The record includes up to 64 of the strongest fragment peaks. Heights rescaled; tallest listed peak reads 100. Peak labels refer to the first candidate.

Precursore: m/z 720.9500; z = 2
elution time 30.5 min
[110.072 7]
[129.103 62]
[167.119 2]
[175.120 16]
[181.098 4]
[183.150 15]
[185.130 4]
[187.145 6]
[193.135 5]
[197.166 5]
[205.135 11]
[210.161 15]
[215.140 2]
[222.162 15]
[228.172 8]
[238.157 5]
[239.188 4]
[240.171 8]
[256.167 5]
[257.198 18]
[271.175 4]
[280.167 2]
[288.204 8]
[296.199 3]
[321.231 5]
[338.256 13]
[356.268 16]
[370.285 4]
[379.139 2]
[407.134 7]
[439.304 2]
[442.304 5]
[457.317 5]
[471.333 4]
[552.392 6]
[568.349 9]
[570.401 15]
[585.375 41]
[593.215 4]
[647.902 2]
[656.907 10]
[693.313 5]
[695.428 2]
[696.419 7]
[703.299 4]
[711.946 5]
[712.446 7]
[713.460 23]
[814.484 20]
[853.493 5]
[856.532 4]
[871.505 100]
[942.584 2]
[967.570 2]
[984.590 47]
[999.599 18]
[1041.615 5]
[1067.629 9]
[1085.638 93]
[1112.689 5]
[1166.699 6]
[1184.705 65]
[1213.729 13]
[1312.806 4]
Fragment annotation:
y1: 175.120
internal TL-28: 187.145
internal TL: 215.140
internal KV: 228.172
b2-18: 239.188
b2-17: 240.171
b2: 257.198
y2-17: 271.175
y2: 288.204
b3-18: 338.256
b3: 356.268
b4-18: 439.304
internal KVTL: 442.304
b4: 457.317
b5-18: 552.392
y5-17: 568.349
b5: 570.401
y5: 585.375
y12-18(2+): 647.902
y12(2+): 656.907
y6-18: 695.428
parent-18(2+): 711.946
parent-17(2+): 712.446
y7: 814.484
y8-18: 853.493
b8: 856.532
y8: 871.505
y9-17: 967.570
y9: 984.590
y10-18: 1067.629
y10: 1085.638
y11-18: 1166.699
y11: 1184.705
y12: 1312.806
Peptide matches:
1. KKVTLGTQPTVLR | very strong, 99%
Modified residues: none; From protein: DNA damage-binding protein 1 (DDB1, Q16531); Protein's organism: Homo sapiens

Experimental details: This one is from Homo sapiens. Cleaved with trypsin. Fragmentation = HCD.